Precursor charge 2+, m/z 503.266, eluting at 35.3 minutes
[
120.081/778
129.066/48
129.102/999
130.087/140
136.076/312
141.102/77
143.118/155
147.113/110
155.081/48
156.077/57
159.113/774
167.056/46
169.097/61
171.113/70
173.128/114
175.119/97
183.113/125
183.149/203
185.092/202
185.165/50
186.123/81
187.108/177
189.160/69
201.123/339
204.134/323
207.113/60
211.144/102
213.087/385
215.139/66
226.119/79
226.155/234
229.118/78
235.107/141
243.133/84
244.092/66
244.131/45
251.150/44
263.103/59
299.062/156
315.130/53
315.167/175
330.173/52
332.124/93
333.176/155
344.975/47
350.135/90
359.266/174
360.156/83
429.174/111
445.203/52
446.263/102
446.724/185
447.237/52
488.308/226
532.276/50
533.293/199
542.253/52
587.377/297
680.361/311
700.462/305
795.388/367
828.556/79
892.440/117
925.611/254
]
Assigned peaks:
147.113	y1 +K
204.134	y2 +G
333.176	y3 +E
446.263	y4 +L
533.293	y5 +S
680.361	y6 +F
795.388	y7 +D
892.440	y8 +P
446.724	y8++
211.144	b2 +LP
129.102	y1-H2O
130.087	y1-NH3
186.123	y2-H2O
187.108	y2-NH3
315.167	y3-H2O
183.149	a2
332.124	internal-DFS-H2O
350.135	internal-DFS
360.156	internal-PDF
120.081	immonium F
Putative peptide: LPDFSLEGK, 0.99
Theoretical neutral mass: 1004.5179 Da
Cleavages seen: 8 of 8
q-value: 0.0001
Measured neutral mass: 1004.517 Da
Specificity: one end was not made by the enzyme

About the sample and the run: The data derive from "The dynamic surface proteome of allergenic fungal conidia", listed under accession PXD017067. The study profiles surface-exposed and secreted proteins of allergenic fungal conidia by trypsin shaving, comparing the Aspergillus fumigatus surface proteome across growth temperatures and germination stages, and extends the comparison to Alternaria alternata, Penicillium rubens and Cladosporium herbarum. The sample was digested using trypsin. Instrument used: Q Exactive.